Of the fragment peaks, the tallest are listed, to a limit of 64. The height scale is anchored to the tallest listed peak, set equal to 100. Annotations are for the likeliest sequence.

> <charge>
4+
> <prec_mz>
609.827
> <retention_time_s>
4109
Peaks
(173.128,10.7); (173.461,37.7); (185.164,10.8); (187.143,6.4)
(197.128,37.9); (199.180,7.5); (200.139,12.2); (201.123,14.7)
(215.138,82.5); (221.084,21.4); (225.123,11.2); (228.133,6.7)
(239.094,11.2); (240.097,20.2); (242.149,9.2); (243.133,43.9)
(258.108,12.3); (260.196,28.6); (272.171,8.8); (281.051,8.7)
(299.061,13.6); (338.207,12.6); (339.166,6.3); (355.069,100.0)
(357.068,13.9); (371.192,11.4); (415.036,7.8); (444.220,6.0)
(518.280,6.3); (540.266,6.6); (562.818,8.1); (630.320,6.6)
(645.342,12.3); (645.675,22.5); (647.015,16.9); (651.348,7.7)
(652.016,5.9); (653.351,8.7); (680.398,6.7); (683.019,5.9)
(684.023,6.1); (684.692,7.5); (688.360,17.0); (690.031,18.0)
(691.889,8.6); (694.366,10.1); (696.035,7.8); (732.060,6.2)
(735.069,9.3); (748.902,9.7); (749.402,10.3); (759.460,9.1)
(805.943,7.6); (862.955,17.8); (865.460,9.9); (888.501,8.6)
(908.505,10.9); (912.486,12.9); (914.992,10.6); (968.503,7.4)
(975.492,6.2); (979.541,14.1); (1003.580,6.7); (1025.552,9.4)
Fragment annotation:
a2+ 215.14
b2-H2O+ 225.12
b2+ 243.13
y2+ 260.20
b3-H2O+ 338.21
internal LEQ 371.19
y4+ 518.28
y9++ 562.82
y16+++ 651.35
y17+++ 694.37
y18+++ 732.06
y12++ 748.90
y12++ isotope 749.40
y6+ 759.46
y14++ 862.96
y7+ 888.50
y15++ 912.49
y8+ 1025.55
First choice: ELLEQVDIDKEVHELKEELK
Estimated confidence: very high, 99%
Chemical formula: C107H178N26O38; Calculated mass: 2435.2795 Da; Intensity explained: 33%; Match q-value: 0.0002; Precursor neutral mass: 2435.279 Da; Order not fixed by the main ion series: E1-L2, D7-I8, D9-E11, L15-K16, L19-K20

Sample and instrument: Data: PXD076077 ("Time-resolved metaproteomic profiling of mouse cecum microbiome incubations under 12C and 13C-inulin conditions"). Mouse cecal microbial communities were incubated anaerobically in diluted medium with inulin, either unlabeled or uniformly 13C-labeled, to trace substrate assimilation into proteins by proteomic stable isotope probing. Samples were taken over a 24-hour time course (0–24 h) with biological replicates and analysed by label-free metaproteomics. The protein sample was treated with trypsin for digestion. MS2 spectra: HCD, acquired on Orbitrap Fusion.